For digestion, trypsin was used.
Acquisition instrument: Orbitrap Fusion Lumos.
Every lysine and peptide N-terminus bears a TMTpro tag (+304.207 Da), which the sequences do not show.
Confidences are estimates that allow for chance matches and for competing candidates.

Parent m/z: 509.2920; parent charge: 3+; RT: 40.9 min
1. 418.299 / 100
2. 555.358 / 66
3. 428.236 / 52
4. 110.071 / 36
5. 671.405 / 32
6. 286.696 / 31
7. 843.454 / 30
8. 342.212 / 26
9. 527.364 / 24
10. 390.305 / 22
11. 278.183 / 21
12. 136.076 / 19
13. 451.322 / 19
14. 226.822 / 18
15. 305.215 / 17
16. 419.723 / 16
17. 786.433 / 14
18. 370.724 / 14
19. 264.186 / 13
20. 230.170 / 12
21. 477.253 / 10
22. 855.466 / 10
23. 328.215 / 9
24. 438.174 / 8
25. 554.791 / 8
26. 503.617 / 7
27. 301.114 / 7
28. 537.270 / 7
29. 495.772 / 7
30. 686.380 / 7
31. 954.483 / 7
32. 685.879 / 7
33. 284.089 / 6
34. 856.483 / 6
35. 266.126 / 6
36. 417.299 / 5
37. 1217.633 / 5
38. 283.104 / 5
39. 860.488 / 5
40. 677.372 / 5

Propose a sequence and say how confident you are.
LHQGDYGK
Probability: 99%
Runners-up: -

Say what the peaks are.
ion	m/z
y1 +K	451.32
y3 +YG	671.41
y4 +D	786.43
y5 +G	843.45
y7²⁺ +HQ	554.79
b1 +L	418.30
b2 +H	555.36
b2²⁺	278.18
b3²⁺ +Q	342.21
b4²⁺ +G	370.72
b5 +D	855.47
b5²⁺	428.24
y6-NH3	954.48
y6-H2O²⁺	477.25
b5-NH3²⁺	419.72
a1	390.31
a2	527.36
parent-NH3³⁺	503.62
int(HQ)	266.13
int(QGD)	301.11
int(HQGD)	438.17
immonium H	110.07
immonium Y	136.08
intact tag	305.22

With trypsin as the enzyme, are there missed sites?
None.

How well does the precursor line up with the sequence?
Calculated m/z 509.2921 implies an error of -0.3 ppm.

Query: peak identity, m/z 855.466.
m/z 855.466 is identified as b5, representing the first 5 residues (LHQGD), charge 1+.